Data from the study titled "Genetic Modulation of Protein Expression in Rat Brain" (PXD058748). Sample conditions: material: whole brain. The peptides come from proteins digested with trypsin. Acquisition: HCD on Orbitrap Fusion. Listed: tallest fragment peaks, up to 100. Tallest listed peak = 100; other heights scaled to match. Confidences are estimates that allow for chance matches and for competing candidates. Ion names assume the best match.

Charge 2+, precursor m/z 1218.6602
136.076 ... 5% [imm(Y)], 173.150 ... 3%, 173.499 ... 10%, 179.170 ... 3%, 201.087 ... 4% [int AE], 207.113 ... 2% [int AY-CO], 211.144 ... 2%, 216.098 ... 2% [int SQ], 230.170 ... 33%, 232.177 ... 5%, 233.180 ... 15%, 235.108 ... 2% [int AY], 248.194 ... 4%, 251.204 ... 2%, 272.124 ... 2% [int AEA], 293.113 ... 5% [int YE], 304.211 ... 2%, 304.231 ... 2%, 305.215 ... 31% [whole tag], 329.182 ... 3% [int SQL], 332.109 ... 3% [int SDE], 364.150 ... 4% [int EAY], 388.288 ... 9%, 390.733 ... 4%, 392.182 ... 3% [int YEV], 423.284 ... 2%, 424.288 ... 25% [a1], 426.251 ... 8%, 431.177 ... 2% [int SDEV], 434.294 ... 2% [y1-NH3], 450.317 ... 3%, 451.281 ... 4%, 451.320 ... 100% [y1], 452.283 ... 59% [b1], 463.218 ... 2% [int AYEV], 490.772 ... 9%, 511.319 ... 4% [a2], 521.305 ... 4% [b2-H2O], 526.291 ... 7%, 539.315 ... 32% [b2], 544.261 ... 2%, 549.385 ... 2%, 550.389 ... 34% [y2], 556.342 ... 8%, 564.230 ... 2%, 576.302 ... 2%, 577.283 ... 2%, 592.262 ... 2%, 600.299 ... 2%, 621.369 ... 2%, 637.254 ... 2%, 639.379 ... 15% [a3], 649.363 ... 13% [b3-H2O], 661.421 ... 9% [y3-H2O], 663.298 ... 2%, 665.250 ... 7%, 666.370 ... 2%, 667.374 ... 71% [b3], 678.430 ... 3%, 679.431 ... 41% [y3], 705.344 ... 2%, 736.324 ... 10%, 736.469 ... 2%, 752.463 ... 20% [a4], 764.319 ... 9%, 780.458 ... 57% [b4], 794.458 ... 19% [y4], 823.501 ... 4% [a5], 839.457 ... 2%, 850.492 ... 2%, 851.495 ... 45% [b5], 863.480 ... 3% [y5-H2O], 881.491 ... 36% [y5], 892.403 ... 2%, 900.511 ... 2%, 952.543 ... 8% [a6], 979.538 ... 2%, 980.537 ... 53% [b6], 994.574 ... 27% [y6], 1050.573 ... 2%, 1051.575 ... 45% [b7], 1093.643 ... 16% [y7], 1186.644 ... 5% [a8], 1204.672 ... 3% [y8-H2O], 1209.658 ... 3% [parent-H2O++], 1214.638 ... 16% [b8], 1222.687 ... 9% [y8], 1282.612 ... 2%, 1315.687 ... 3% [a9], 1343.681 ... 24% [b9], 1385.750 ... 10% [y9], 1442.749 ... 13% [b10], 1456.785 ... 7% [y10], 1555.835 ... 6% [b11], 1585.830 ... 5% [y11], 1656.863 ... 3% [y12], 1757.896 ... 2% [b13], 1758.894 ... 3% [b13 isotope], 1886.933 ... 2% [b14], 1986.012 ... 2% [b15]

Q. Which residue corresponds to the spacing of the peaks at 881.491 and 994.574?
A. Between the peaks lies a gap of 113.083, matching leucine or isoleucine (L/I), for which the residue mass is 113.084.

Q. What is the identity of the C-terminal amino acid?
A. K, that is, lysine.

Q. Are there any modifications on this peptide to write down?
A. Yes. Modification entry: a TMTpro tag on the N-terminus and a TMTpro tag on K16.

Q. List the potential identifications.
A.
1. (+304.21)-FSQLAEAYEVLSDEVK(+304.21) [confident, 99%]

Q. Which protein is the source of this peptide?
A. DnaJ homolog subfamily A member 3, mitochondrial (Dnaja3, A6K4R9), residues 135 to 150 (not unique: other genes encoding it, 1).

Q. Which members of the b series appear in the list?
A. b1, b2, b3, b4, b5, b6, b7, b8, b9, b10, b11, b13, b14 and b15.

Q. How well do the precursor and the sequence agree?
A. Theory gives m/z 1218.6613; the error is then -0.9 ppm.